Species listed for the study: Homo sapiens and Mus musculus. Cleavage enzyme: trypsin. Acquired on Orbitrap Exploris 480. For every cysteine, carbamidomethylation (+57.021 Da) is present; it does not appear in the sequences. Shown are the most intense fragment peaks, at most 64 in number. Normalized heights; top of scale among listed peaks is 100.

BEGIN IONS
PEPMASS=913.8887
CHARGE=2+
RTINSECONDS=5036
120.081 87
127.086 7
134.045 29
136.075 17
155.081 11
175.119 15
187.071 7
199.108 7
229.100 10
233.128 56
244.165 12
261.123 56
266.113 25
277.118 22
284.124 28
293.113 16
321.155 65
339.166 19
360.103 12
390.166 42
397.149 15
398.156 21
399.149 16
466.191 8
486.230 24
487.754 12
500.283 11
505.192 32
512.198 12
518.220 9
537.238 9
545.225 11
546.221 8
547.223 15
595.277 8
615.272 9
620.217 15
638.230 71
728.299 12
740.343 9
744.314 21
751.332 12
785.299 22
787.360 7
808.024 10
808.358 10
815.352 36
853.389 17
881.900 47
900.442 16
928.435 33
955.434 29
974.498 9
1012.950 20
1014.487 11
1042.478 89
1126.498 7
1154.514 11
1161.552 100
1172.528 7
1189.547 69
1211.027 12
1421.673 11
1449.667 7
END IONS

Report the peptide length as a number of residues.
Number of residues: 15.

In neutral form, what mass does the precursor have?
Result 1825.763 Da; calc: (m/z − 1.00728) × 2.

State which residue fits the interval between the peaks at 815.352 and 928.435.
Subtraction gives 113.083, which matches the residue mass of leucine or isoleucine (L/I) (113.084).

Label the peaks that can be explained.
y1 at 134.045, y5 at 638.230, y6 at 785.299, b4 at 486.230, b5 at 615.272, b6 at 744.314, b7 at 815.352, b8 at 928.435, b9 at 1042.478, b10 at 1189.547, b10++ at 595.277, b12 at 1449.667, y3-H2O at 360.103, y5-H2O at 620.217, b10-NH3 at 1172.528, a7 at 787.360, a8 at 900.442, a9 at 1014.487, a10 at 1161.552, a12 at 1421.673, int. PYE at 390.166, int. PYED at 505.192, Imm-F at 120.081, Imm-Y at 136.075

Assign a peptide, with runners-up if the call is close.
1. DRVDEEALNFPYEDD (99%)

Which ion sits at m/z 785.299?
For m/z 785.299, the assignment is y6: the last 6 residues (FPYEDD), charge 1+.

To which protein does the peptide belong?
Microprocessor complex subunit DGCR8 (DGCR8, Q8WYQ5, Homo sapiens), residues 228 to 242.

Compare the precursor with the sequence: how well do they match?
Calculated m/z 913.8894 implies an error of -0.8 ppm.